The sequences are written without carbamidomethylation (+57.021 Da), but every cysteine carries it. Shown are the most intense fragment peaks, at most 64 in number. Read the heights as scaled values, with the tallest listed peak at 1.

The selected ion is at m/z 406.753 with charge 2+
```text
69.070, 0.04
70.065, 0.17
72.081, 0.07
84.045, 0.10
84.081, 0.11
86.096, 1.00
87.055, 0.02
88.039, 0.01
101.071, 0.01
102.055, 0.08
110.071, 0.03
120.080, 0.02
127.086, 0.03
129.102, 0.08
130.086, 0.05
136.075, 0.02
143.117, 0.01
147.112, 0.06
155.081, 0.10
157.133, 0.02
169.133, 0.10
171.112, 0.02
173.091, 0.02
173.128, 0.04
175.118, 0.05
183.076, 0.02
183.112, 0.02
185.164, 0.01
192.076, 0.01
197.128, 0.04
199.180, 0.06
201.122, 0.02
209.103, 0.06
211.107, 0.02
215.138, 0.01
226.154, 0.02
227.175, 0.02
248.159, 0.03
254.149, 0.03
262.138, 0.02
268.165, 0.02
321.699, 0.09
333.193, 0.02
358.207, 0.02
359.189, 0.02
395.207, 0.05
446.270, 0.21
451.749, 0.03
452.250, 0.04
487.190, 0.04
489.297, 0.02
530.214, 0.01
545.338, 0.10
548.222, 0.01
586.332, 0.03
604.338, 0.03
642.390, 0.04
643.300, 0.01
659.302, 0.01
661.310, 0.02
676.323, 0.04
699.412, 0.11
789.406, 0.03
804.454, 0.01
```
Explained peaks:
86.096 → imm(L/I)
446.270 → y4
70.065 → imm(P)
699.412 → y7
545.338 → y5
155.081 → GP internal
169.133 → PV-CO internal
321.699 → y6^2
72.081 → imm(V)
175.118 → y1
642.390 → y6
197.128 → PV internal
127.086 → GP-CO internal
254.149 → GPV internal
171.112 → b2
268.165 → b3
143.117 → a2
215.138 → LT internal
Sequence: IGPVGLTR 99%
Molecular formula: C36H65N11O10
Calculated monoisotopic mass: 811.4916 Da
Share of listed intensity explained: 60%
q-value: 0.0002
Protein: SLC25A2_15 (MEDL_43792, A0A8S3TBP2)
Observed mass: 811.491 Da
Residues whose order the peaks leave open: G5-T7

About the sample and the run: The material is from Mytilus edulis. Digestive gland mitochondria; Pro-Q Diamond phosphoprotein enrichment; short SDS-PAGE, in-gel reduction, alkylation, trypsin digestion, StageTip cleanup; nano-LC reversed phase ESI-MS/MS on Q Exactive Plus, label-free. Conditions of this sample: material: digestive gland mitochondria; extract: phosphoprotein enrichment; treatment: normoxic control. Enzyme used for proteolysis: trypsin.